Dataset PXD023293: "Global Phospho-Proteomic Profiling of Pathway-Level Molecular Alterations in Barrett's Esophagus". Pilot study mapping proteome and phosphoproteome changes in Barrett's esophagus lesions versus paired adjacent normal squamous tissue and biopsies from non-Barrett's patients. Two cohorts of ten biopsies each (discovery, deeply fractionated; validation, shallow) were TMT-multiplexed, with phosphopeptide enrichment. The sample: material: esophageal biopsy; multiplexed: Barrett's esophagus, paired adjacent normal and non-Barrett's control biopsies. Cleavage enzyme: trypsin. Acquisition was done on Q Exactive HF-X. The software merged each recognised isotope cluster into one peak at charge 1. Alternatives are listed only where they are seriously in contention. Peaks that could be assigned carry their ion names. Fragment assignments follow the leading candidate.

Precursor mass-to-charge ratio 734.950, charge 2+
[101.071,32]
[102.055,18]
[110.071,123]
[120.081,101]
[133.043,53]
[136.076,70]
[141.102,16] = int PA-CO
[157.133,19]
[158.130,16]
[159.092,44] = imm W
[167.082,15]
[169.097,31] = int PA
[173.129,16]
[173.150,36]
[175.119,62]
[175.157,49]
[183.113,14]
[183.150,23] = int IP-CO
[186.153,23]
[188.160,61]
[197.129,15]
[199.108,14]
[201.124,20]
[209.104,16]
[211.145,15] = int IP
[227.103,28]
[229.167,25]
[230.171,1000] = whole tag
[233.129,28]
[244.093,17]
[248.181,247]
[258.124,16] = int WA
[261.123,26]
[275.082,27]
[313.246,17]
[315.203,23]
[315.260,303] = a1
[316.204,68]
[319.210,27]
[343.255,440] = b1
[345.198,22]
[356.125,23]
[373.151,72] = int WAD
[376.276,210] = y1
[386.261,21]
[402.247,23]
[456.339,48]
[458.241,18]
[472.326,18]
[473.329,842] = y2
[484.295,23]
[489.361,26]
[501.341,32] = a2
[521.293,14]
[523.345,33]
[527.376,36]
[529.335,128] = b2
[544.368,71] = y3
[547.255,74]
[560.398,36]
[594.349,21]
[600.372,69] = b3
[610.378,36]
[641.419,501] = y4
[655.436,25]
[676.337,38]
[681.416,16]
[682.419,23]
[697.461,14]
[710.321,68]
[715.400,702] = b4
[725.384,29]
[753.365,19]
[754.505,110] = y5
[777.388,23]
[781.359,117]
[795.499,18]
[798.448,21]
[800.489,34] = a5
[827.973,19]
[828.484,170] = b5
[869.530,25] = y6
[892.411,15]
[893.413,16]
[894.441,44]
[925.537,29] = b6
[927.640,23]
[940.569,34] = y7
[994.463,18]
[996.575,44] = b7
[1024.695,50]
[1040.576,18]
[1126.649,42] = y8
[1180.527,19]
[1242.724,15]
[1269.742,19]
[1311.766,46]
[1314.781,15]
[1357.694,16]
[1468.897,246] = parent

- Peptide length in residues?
  Length: 9 residues.

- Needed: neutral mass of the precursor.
  Multiplying (m/z − 1.00728) by 2 gives a neutral mass of 1467.885 Da.

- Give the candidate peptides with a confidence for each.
  [TMT6plex]-IWADIPAPK[TMT6plex]
Confidence in the match: 0.99
Lower-ranked matches: none

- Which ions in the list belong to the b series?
  b1, b2, b3, b4, b5, b6 and b7.

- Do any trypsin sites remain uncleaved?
  Missed cleavages: none.

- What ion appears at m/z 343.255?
  m/z 343.255 corresponds to b1, i.e. the first residue (I), charge 1+.

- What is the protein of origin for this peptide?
  Alpha-aminoadipic semialdehyde dehydrogenase (ALDH7A1, P49419), residues 101 to 109.